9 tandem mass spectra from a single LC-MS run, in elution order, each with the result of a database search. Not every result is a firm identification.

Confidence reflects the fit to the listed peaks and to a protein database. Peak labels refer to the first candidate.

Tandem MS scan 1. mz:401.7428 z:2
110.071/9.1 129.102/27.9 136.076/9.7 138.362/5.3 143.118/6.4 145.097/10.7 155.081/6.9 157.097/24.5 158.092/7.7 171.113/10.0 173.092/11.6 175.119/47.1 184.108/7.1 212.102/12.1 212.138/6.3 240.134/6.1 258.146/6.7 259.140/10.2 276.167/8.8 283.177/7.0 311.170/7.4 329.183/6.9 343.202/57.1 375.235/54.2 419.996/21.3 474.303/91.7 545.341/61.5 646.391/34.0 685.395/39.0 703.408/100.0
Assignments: y1 175.119 | y2 276.167 | y3 375.235 | y4 474.303 | y5 545.341 | y6 646.391 | y7 703.408 | b2 157.097 | b3 258.146 | b4 329.183 | y1-NH3 158.092 | y2-NH3 259.140 | y7-H2O 685.395 | y7-H2O 2+ 343.202 | b3-H2O 240.134 | b4-H2O 311.170 | a2 129.102 | internal AV-CO 143.118 | internal TA-CO 145.097 | internal TA-H2O 155.081 | internal AV 171.113 | internal TA 173.092
Rank 1: VGTAVVTR
Confidence: 0.99
Molecular formula: C34H63N11O11; Monoisotopic mass: 801.4709 Da

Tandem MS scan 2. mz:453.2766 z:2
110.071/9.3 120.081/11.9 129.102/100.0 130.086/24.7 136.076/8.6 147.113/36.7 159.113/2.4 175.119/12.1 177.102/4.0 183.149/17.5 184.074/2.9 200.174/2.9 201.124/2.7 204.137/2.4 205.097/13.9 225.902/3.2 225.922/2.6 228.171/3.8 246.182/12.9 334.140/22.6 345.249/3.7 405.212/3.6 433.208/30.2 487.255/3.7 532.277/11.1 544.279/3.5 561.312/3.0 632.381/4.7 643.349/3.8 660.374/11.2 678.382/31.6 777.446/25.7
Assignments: y1 147.113 | y2 246.182 | y3 345.249 | y6 678.382 | y7 777.446 | b2 228.171 | b5 561.312 | b6 660.374 | y1-H2O 129.102 | y1-NH3 130.086 | b5-NH3 544.279 | b6-NH3 643.349 | a2 200.174 | a6 632.381 | internal GF-CO 177.102 | internal GF 205.097 | internal GFE 334.140 | internal VGFE 433.208 | imm(F) 120.081
Rank 1: KVGFEVVK
Confidence: 0.99
Molecular formula: C43H72N10O11; Monoisotopic mass: 904.5382 Da

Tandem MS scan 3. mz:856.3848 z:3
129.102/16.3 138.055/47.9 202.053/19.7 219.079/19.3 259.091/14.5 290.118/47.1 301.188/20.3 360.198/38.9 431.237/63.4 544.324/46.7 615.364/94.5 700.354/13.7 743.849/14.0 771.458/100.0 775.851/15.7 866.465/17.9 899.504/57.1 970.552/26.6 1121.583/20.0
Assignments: y3 301.188 | y14 2+ 775.851 | b2 219.079 | b3 290.118 | y1-H2O 129.102 | y14-CH4SO 2+ 743.849
Rank 1: AM[Oxidation]AAEIEVADGPNDEGEM[Oxidation]FTRPGK
Confidence: 0.60
Alternatives: other (confidence 0.40)

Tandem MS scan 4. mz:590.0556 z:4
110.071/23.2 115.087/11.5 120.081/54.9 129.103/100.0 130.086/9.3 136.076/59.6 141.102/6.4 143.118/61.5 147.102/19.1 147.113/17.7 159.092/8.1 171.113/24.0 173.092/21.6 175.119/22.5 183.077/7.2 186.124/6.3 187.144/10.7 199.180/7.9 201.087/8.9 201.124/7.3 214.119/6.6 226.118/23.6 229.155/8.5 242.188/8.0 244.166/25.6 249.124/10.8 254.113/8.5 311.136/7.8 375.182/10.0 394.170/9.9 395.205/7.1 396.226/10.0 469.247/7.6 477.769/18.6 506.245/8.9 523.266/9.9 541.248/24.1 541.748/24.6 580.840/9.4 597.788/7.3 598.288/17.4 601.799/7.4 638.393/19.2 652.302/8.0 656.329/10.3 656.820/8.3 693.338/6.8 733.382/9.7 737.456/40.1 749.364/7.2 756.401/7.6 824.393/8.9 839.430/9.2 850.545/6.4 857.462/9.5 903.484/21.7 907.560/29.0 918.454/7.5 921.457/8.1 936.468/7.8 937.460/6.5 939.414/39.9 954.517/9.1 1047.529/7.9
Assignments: y1 175.119 | y3 395.205 | y4 523.266 | y5 652.302 | y6 749.364 | y6 2+ 375.182 | b12 2+ 656.329 | y4-NH3 506.245 | imm(H) 110.071 | imm(Y) 136.076
Rank 1: KVVSEADGYQPHLIAPEQGYR
Confidence: 0.90
Molecular formula: C105H161N29O33; Monoisotopic mass: 2356.1812 Da

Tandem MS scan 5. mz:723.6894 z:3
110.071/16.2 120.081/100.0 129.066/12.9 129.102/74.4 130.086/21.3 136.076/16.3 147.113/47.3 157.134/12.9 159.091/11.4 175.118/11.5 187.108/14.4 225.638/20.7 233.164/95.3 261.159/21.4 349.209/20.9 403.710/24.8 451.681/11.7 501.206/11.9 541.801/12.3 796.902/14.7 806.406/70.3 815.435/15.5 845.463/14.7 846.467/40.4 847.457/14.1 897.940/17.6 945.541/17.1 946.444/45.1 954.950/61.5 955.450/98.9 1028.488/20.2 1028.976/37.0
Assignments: y1 147.113 | y3 349.209 | y8 806.406 | y8 2+ 403.710 | y18 2+ 954.950 | y19 2+ 1028.488 | b2 261.159 | b7 847.457 | y1-H2O 129.102 | y1-NH3 130.086 | y18-NH3 2+ 946.444 | a2 233.164 | internal GA 129.066 | imm(F) 120.081 | y18 2+ 13C 955.450
Rank 1: IFDTTLRDGEQSPGATMTTK
Confidence: 0.90
Molecular formula: C91H149N25O34S; Monoisotopic mass: 2168.0419 Da

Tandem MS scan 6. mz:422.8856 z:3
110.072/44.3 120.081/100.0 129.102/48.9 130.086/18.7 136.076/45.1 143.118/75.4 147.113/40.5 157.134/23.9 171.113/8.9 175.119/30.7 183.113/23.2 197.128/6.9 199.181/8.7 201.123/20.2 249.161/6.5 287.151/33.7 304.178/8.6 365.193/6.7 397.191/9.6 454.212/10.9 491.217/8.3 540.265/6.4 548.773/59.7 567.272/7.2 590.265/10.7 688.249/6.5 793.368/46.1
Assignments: y1 175.119 | y4 567.272 | y6 793.368 | y6 2+ 397.191 | y8 2+ 548.773 | b2 171.113 | y8-NH3 2+ 540.265 | a2 143.118 | internal FR 304.178 | imm(F) 120.081
Rank 1: AVFRPEFMNR
Confidence: 0.90
Molecular formula: C57H87N17O14S; Monoisotopic mass: 1265.6339 Da

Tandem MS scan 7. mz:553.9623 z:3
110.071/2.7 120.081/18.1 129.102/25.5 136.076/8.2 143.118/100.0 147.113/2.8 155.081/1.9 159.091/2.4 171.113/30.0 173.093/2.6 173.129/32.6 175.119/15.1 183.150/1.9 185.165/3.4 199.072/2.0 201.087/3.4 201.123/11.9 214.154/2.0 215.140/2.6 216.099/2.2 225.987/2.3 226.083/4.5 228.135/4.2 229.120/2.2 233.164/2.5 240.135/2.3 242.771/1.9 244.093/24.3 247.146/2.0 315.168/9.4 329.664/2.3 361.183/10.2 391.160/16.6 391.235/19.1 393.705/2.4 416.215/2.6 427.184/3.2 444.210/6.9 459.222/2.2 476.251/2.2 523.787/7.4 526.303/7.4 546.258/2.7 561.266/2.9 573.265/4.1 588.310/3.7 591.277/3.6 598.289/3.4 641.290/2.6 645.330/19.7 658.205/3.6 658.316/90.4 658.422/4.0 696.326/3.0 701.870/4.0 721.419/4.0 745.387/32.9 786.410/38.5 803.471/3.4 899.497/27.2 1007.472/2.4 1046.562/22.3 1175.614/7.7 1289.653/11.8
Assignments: y1 175.119 | y3 361.183 | y5 561.266 | y6 658.316 | y6 2+ 329.664 | y7 786.410 | y7 2+ 393.705 | y8 899.497 | y9 1046.562 | y9 2+ 523.787 | y10 1175.614 | y10 2+ 588.310 | y11 1289.653 | y11 2+ 645.330 | y12 2+ 701.870 | y13 2+ 745.387 | b2 171.113 | y6-NH3 641.290 | b3-H2O 240.135 | a2 143.118 | internal AE-CO 173.093 | internal SI-CO 173.129 | internal AE 201.087 | internal SI 201.123 | internal NE-CO 216.099 | internal NE-H2O 226.083 | internal IN 228.135 | internal NE 244.093 | internal SIN 315.168 | internal NEF 391.160 | internal SINE 444.210 | imm(F) 120.081
Rank 1: AVSINEFLKPAEGER
Confidence: 0.99
Molecular formula: C73H118N20O24; Monoisotopic mass: 1658.8628 Da

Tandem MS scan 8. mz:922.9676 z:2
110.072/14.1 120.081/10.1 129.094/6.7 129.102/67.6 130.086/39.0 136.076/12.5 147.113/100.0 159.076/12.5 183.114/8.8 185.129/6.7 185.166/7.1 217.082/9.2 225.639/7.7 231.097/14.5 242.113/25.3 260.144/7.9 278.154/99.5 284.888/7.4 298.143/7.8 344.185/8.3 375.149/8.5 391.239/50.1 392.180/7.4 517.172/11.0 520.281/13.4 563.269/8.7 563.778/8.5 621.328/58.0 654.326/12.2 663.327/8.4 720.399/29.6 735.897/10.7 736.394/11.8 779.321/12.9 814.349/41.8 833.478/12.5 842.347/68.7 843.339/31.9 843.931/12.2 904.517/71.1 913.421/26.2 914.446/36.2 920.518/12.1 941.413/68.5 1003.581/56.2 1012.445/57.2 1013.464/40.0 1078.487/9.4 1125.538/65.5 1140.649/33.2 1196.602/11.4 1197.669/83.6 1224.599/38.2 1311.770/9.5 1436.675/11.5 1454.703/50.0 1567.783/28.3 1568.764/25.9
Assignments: y1 147.113 | y2 278.154 | y3 391.239 | y4 520.281 | y5 621.328 | y6 720.399 | y7 833.478 | y8 904.517 | y9 1003.581 | y10 1140.649 | y11 1197.669 | y13 2+ 735.897 | y15 2+ 843.931 | b2 159.076 | b4 375.149 | b8 842.347 | b9 941.413 | b10 1012.445 | b11 1125.538 | b11 2+ 563.269 | b12 1224.599 | b13 2+ 663.327 | b14 1454.703 | b15 1567.783 | y1-H2O 129.102 | y1-NH3 130.086 | y2-H2O 260.144 | y14-NH3 1568.764 | b3-H2O 242.113 | b5-H2O 517.172 | b13-H2O 2+ 654.326 | b14-H2O 1436.675 | a8 814.349 | a9 913.421 | a12 1196.602 | prec-NH3 2+ 914.446 | internal AL 185.129 | internal TD 217.082 | internal TE 231.097 | imm(H) 110.072 | y13 2+ 13C 736.394
Rank 1: GTTDC[Carbamidomethyl]LGHVALVTELMK
Confidence: 0.99
Molecular formula: C78H133N21O26S2; Monoisotopic mass: 1843.9172 Da

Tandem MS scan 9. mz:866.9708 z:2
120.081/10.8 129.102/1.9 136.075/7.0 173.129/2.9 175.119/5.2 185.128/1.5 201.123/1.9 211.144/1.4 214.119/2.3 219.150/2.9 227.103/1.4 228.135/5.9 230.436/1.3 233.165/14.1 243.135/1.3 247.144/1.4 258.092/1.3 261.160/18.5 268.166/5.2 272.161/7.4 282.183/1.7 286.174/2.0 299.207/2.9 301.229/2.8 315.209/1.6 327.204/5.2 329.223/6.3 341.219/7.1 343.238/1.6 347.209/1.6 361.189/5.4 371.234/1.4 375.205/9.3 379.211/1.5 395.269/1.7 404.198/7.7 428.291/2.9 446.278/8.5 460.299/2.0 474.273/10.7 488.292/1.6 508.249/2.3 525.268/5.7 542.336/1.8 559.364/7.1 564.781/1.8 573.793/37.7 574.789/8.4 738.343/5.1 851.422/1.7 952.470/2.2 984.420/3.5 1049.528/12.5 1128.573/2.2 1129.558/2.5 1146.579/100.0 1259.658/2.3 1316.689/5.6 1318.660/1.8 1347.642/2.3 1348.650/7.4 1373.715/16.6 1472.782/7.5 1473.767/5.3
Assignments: y1 175.119 | y3 379.211 | y4 508.249 | y6 738.343 | y7 851.422 | y8 952.470 | y9 1049.528 | y9 2+ 525.268 | y10 1146.579 | y10 2+ 573.793 | y11 1259.658 | y12 1316.689 | y13 1373.715 | y14 1472.782 | b2 261.160 | b5 474.273 | y10-H2O 1128.573 | y10-NH3 1129.558 | y10-H2O 2+ 564.781 | a2 233.165 | a5 446.278 | internal LP 211.144 | internal VGG 214.119 | internal FV-CO 219.150 | internal GGL 228.135 | internal FV 247.144 | internal GLP 268.166 | internal VGGL 327.204 | internal FVGG 361.189 | imm(F) 120.081
Rank 1: IFVGGLPPTLTEEGFR
Confidence: 0.99
Molecular formula: C81H125N19O23; Monoisotopic mass: 1731.9196 Da

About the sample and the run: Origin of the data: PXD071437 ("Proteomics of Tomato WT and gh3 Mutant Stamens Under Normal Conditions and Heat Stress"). The sample material stems from Solanum lycopersicum. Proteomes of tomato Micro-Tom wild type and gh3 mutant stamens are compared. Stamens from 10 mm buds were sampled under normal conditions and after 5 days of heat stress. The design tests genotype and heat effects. The sample: strain: Micro-Tom; material: stamens from 10 mm floral buds. The peptides result from digestion with trypsin. Data were collected on Q Exactive.